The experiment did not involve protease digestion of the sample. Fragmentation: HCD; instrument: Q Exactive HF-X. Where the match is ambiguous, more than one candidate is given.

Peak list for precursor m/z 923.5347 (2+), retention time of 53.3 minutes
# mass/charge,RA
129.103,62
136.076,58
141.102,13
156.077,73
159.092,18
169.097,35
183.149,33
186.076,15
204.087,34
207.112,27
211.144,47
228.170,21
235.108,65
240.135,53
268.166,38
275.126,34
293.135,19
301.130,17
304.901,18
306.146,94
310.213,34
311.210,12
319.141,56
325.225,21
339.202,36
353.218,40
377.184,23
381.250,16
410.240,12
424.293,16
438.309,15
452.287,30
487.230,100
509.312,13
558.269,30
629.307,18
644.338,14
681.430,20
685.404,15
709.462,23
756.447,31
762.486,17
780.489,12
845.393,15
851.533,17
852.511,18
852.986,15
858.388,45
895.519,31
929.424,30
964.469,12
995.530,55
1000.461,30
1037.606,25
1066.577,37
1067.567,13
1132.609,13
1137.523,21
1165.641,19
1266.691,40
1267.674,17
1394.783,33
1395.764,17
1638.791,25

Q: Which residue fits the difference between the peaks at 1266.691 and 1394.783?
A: Observed difference: 128.092. Matching residue: lysine (K). Residue mass: 128.095.

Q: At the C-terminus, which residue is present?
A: Y (tyrosine).

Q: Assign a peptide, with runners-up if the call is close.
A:
- AAPIVKTVAPAVVAAPAHY [0.99]

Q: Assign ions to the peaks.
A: y2 +HY (319.141), y4 +PA (487.230), y5 +A (558.269), y6 +A (629.307), y10 (995.530), y11 +A (1066.577), y12 +V (1165.641), y13 +T (1266.691), y14 +K (1394.783), b3 +AAP (240.135), b4 +I (353.218), b5 +V (452.287), b7 +KT (681.430), b8 +V (780.489), b9 +A (851.533), y2-H2O (301.130), b8-H2O (762.486), a4 (325.225), a5 (424.293), int VAP (268.166), int PIV (310.213), int VAPA (339.202), int APIV (381.250), int PIVK (438.309), int PAVVAA (509.312), imm(Y) (136.076)

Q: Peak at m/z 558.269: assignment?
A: mz=558.269; ion=y5; description=the last 5 residues (APAHY), charge 1+

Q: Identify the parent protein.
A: Uncharacterized protein (HERILL_LOCUS5729, A0A7R8YRH1), residues 87 to 105.

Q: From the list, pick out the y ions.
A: y2, y4, y5, y6, y10, y11, y12, y13 and y14.